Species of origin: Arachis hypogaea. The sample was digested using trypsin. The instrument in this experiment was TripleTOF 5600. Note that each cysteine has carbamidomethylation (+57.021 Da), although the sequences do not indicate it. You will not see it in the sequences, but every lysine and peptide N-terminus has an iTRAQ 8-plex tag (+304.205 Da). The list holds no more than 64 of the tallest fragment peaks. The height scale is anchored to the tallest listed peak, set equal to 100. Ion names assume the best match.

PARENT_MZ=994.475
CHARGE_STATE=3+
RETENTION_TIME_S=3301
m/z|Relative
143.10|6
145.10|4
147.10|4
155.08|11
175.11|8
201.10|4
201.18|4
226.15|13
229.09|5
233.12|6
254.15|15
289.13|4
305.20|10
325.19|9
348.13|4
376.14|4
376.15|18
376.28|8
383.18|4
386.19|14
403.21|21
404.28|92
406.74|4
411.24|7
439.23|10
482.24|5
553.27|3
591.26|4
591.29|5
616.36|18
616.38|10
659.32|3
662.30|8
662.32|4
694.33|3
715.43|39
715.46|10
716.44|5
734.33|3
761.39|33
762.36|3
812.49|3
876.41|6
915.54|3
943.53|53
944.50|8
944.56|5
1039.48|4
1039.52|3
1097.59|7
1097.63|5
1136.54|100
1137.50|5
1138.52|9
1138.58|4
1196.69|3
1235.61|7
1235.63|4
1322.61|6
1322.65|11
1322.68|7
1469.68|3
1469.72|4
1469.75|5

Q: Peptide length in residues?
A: 26 residues in total.

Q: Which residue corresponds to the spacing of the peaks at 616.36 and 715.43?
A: With a residue mass of 99.07, valine (V) matches the gap of 99.07.

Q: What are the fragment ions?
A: y3 +PMR at 403.21, y5 +GM at 591.26, y6 +A at 662.30, y7 +V at 761.39, y8 +D at 876.41, y9 +Y at 1039.48, y10 +P at 1136.54, y11 +V at 1235.61, y12 +S at 1322.61, y13 +F at 1469.68, b1 +V at 404.28, b3 +PD at 616.36, b4 +V at 715.43, b5 +P at 812.49, b6 +M at 943.53, b8 +PG at 1097.59, y2-NH3 at 289.13, y3-NH3 at 386.19, a1 at 376.28, internal PGV at 254.15, internal PGVA at 325.19, internal PYD at 376.15, internal PGVAGG at 439.23, internal PMPGV at 482.24, internal PMPGVA at 553.27

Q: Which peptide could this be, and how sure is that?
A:
1) VPDVPMPGVAGGMFSVPYDVAGMPMR [firm, 99%]